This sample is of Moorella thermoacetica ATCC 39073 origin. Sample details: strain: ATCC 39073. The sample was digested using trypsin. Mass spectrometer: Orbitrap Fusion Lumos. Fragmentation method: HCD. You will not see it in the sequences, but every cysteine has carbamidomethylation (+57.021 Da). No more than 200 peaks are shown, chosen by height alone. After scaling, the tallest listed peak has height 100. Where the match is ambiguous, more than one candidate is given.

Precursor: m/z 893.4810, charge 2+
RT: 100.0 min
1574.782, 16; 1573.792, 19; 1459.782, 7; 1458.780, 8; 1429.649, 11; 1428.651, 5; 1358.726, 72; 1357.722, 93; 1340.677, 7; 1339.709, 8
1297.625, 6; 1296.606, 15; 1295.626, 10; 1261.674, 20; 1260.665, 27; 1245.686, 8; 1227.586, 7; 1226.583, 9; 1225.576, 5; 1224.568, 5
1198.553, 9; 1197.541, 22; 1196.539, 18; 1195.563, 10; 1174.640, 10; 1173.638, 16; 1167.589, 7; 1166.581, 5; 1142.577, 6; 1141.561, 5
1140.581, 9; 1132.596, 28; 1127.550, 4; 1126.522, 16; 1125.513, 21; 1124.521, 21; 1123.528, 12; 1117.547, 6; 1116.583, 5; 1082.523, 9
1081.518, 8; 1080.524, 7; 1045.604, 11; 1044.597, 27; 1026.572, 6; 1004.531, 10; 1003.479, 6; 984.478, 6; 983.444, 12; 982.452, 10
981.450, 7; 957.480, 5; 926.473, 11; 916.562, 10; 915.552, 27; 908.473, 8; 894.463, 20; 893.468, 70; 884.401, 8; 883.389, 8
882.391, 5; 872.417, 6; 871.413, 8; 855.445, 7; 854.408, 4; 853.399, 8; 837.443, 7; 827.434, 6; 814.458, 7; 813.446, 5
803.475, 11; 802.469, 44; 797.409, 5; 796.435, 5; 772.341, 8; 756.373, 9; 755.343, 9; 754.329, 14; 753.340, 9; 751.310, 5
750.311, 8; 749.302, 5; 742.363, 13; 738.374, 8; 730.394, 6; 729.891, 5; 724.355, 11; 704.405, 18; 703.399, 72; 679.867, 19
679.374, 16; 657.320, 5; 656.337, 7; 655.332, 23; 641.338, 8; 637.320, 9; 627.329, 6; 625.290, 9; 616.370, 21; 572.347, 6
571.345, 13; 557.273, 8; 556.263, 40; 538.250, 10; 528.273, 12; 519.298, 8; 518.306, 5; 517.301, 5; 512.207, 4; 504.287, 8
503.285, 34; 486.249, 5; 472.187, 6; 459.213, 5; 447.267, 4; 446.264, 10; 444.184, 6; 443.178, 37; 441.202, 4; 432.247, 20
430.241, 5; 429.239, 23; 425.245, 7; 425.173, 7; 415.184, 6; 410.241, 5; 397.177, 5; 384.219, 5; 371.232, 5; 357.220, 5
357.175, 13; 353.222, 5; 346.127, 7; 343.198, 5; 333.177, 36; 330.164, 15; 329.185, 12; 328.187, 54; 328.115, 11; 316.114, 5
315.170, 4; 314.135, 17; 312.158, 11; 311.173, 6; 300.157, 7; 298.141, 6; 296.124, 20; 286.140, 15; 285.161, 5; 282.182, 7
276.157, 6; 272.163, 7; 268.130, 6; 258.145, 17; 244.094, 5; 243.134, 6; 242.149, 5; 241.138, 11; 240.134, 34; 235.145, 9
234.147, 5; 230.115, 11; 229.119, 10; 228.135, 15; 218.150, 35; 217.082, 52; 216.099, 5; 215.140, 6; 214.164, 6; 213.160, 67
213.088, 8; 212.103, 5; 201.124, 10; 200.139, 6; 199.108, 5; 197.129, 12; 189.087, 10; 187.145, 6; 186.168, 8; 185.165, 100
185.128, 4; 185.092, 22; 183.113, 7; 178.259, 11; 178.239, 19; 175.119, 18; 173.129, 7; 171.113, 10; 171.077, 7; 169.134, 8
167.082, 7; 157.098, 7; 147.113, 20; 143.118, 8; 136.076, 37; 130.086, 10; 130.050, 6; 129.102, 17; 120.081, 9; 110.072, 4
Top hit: VLDTPSEELVSLAVDAK
Confidence in the match: 99%
Could also be: none
Calculated mass: 1784.9408 Da | Intensity explained: 55% | Bond coverage: 15 of 16 | Measured neutral mass: 1784.947 Da
Annotated peaks: a2+ 185.165 | y13+ 1357.722 | y13+ M+1 1358.726 | y7+ 703.399 | b2+ 213.160 | b3+ 328.187 | DT internal 217.082 | y8+ 802.469 | PSEEL internal 556.263 | PSEE internal 443.178 | y3+ 333.177 | y2+ 218.150 | y5+ 503.285 | y10+ 1044.597 | y9+ 915.552 | y12+ 1260.665 | b4+ 429.239 | PSEELV internal 655.332 | PS internal 185.092 | y6+ 616.370 | y12+ M+1 1261.674 | DTP-H2O internal 296.124 | y4+ 432.247 | y1+ 147.113 | y15+ 1573.792 | y7+ M+1 704.405 | DTP internal 314.135 | y1-H2O+ 129.102 | y11+ 1173.638 | y15+ M+1 1574.782 | LDT internal 330.164 | TPS internal 286.140 | AVDA internal 357.175 | b7+ 742.363 | b7-H2O+ 724.355 | y8+ M+1 803.475 | LDT-H2O internal 312.158 | SEE-H2O internal 328.115 | y10+ M+1 1045.604 | AV internal 171.113 | y9+ M+1 916.562 | LD internal 229.119 | y2-NH3+ 201.124 | y11+ M+1 1174.640 | DT-CO internal 189.087 | y1-NH3+ 130.086 | b8-H2O+ 853.399 | y13-H2O+ 1339.709 | AV-CO internal 143.118 | y14+ 1458.780 | y5+ M+1 504.287 | b8+ 871.413 | a2+ M+1 186.168 | PSEELV internal M+1 656.337 | SLA internal 272.163 | PS-CO internal 157.098 | y14+ M+1 1459.782 | SEE internal 346.127 | PS-H2O internal 167.082 | TPSE internal 415.184 | EL-CO internal 215.140 | y2-H2O+ 200.139 | TPS-H2O internal 268.130 | EL internal 243.134 | b8+ M+1 872.417 | y14++ M+1 730.394 | b2+ M+1 214.164 | PSEE internal M+1 444.184 | b4+ M+1 430.241 | VSLA internal 371.232 | y14++ 729.891 | TP internal 199.108 | SEEL internal 459.213 | LA internal 185.128 | y3-H2O+ 315.170 | b8-H2O+ M+1 854.408